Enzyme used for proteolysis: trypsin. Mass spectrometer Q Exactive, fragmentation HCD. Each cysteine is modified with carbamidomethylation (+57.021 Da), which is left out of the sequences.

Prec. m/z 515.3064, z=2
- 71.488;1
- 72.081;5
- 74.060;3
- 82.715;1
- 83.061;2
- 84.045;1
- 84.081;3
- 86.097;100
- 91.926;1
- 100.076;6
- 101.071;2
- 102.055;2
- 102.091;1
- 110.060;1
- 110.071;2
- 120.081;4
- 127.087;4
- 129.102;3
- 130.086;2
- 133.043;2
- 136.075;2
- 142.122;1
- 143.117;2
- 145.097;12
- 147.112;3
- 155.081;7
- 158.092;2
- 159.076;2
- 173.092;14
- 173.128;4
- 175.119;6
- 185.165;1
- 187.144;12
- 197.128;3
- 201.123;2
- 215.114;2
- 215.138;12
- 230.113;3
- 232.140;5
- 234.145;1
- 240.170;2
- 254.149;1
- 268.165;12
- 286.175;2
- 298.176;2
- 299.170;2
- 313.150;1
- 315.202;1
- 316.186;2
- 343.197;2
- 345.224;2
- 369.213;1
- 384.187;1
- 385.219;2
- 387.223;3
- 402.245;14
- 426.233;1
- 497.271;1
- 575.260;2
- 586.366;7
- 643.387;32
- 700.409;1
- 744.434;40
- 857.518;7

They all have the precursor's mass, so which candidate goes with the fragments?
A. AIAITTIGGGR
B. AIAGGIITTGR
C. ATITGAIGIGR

C, ATITGAIGIGR. Matched fragment ions of the b and y series: 2 for A, 2 for B and 11 for C.

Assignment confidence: secure, 99%
Marked peaks: 175.12 y1, 232.14 y2, 345.22 y3, 402.25 y4, 586.37 y6, 643.39 y7, 744.43 y8, 857.52 y9, 173.09 b2, 286.18 b3, 387.22 b4, 158.09 y1-NH3, 215.11 y2-NH3, 385.22 y4-NH3, 155.08 b2-H2O, 268.17 b3-H2O, 369.21 b4-H2O, 426.23 b5-H2O, 497.27 b6-H2O, 145.10 a2, 159.08 internal TG, 187.14 internal TI-CO, 197.13 internal TI-H2O, 215.14 internal TI, 230.11 internal TGA, 298.18 internal TIT-H2O, 299.17 internal GAIG, 316.19 internal TIT, 343.20 internal ITGA, 74.06 imm. T, 86.10 imm. L/I